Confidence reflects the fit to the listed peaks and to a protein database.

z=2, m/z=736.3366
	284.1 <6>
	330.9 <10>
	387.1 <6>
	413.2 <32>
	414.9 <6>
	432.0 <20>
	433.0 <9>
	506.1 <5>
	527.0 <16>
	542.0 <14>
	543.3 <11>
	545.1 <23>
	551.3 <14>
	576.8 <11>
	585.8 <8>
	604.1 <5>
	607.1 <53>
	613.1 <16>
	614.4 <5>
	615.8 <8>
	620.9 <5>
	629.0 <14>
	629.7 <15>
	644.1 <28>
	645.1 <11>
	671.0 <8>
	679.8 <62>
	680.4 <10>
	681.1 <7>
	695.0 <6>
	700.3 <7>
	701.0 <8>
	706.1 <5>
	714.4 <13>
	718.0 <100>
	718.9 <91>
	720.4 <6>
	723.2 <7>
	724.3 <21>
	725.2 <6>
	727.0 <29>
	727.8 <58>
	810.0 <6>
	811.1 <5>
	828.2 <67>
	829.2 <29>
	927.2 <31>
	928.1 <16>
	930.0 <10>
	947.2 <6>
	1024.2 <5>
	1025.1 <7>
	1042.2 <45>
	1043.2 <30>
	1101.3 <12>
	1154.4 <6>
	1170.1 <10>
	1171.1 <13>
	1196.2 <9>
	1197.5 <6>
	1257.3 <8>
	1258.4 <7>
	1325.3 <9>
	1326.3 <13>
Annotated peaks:
| m/z | ion |
|---|---|
| 413.2 | y3 |
| 542.0 | y4 |
| 613.1 | y5 |
| 828.2 | y7 |
| 927.2 | y8 |
| 1042.2 | y9 |
| 585.8 | y10(2+) |
| 1257.3 | y11 |
| 629.0 | y11(2+) |
| 679.8 | y12(2+) |
| 545.1 | b5 |
| 644.1 | b6 |
| 1196.2 | b11 |
| 1325.3 | b12 |
| 723.2 | y6-H2O |
| 1024.2 | y9-H2O |
| 576.8 | y10-H2O(2+) |
| 527.0 | b5-H2O |
| 727.0 | p-H2O(2+) |
| 645.1 | b6 M+1 |
| 829.2 | y7 M+1 |
| 928.1 | y8 M+1 |
| 1043.2 | y9 M+1 |
| 1258.4 | y11 M+1 |
Top candidate: [+42.0106]-ATSQDVSQAEHEK
Confidence: 0.99
Other candidates: none
Modified residues: acetylation on the N-terminus
Elemental formula: C59H94N18O26
Theoretical neutral mass: 1470.6587 Da
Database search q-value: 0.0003
Organism: Ceratopteris richardii
Neutral mass: 1470.659 Da
Stretches of unproven order: S7-Q8

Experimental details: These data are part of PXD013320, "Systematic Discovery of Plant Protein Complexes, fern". The biological source of the sample is Ceratopteris richardii. Recorded for this sample: run type: fraction series; material: frond extract; extract: native extract, size exclusion chromatography. Digestion enzyme: trypsin. Which instrument? Orbitrap Fusion. MS2 resolution: low (0.5 m/z tolerance).